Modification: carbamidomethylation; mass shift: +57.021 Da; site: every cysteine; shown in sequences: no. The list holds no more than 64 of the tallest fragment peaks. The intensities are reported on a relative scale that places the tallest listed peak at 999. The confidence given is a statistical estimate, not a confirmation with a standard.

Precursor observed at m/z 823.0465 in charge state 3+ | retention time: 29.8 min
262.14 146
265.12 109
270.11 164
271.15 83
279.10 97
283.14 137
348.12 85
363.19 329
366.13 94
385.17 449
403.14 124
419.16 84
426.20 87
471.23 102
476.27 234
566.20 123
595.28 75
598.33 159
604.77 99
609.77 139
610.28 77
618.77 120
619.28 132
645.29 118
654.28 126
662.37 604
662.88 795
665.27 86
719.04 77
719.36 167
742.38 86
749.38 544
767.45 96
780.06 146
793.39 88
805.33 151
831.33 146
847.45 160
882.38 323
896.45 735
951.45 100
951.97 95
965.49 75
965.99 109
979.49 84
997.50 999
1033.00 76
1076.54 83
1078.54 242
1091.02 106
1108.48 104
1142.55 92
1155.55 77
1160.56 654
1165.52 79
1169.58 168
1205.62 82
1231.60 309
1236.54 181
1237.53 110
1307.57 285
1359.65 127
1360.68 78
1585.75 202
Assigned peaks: [(262.14, "y2 +DK"), (363.19, "y3 +T"), (476.27, "y4 +L"), (749.38, "y6 +SW"), (896.45, "y7 +F"), (997.50, "y8 +T"), (1160.56, "y9 +Y"), (1231.60, "y10 +A"), (1359.65, "y12 +GA"), (1585.75, "y14 +PE"), (793.39, "y14^2"), (951.45, "y17^2 +SKT"), (1033.00, "y18^2 +Y"), (403.14, "b4"), (566.20, "b5 +Y"), (882.38, "b8 +SKT"), (1108.48, "b10 +PE"), (1165.52, "b11 +G"), (1236.54, "b12 +A"), (618.77, "b12^2"), (1307.57, "b13 +A"), (654.28, "b13^2"), (979.49, "y8-H2O"), (1142.55, "y9-H2O"), (270.11, "b3-H2O"), (609.77, "b12-H2O^2"), (645.29, "b13-H2O^2"), (265.12, "int. YT"), (279.10, "int. DY"), (348.12, "int. DYS-H2O"), (366.13, "int. DYS"), (426.20, "int. PEGAA")]
Peptide matches: {"GTEDYSKTPEGAAYTFSWLTDK": "99%"}
Modified residues: none
Precursor error: -2.0 ppm
Intensity explained: 58%
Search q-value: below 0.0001
Neutral mass: 2466.118 Da
Residues the ladder does not order: G1-D4, S6-T8, P9-E10, S17-W18, D21-K22

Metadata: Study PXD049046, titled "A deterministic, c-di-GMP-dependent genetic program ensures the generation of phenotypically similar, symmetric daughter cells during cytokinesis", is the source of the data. The sample analysed here came from Myxococcus xanthus. Recorded for this sample: material: cells; treatment: biotin 100 µM and cephalexin 35 µg/ml; time: 4 h; medium: 1% CTT liquid medium; extract: streptavidin enrichment of biotinylated proteins, on-bead tryptic digest. The peptides result from digestion with trypsin. Acquired on Orbitrap Exploris 480 with HCD.